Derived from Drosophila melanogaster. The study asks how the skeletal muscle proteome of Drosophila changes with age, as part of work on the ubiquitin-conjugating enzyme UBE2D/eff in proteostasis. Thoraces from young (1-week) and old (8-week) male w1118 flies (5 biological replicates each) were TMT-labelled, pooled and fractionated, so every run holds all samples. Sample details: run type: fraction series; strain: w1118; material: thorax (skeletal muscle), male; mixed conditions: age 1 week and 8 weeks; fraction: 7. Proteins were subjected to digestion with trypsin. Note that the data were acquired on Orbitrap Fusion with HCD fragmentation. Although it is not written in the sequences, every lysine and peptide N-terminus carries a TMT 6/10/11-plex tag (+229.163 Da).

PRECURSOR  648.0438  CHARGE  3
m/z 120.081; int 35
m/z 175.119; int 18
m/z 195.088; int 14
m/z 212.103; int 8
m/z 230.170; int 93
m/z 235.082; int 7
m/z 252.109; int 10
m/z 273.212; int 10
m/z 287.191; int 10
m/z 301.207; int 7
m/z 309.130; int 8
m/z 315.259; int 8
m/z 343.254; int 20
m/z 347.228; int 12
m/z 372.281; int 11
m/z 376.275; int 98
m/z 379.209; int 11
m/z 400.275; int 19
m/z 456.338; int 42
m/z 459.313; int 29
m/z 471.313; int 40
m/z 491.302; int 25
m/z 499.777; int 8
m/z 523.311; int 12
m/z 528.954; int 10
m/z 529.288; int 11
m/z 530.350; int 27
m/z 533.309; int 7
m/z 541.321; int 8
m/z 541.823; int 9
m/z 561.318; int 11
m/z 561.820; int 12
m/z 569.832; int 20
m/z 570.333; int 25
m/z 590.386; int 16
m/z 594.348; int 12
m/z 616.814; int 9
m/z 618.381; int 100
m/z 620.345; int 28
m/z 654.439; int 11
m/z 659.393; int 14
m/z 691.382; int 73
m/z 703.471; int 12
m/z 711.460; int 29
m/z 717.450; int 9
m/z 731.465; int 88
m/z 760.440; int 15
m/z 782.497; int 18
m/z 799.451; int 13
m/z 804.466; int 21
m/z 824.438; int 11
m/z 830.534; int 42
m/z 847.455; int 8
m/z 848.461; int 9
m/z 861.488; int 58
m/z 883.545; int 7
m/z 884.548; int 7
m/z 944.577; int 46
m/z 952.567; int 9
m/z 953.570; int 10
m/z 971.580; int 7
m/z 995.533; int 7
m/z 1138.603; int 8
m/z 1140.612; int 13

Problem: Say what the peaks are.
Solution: [(618.381, "b4"), (376.275, "y1"), (230.170, "intact tag"), (731.465, "b5"), (691.382, "y4"), (861.488, "y6"), (944.577, "b7"), (830.534, "b6"), (471.313, "b3"), (120.081, "imm(F)"), (620.345, "y3"), (570.333, "b9++ isotope"), (491.302, "y2"), (804.466, "y5"), (569.832, "b9++"), (400.275, "b2"), (590.386, "a4"), (195.088, "internal HG"), (561.820, "b9-NH3++ isotope"), (703.471, "a5"), (379.209, "internal HGIA"), (561.318, "b9-NH3++"), (372.281, "a2"), (252.109, "internal NH"), (287.191, "b1"), (541.823, "b8++ isotope"), (499.777, "y7++"), (309.130, "internal NHG"), (541.321, "b8++")]

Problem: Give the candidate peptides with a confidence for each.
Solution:
- GIAFLVNHGIAEDK, confident, 99%

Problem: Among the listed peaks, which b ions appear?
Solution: b1, b2, b3, b4, b5, b6, b7, b8 and b9.

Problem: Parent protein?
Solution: LD12611p (CG5340, Q86B83), residues 48 to 61.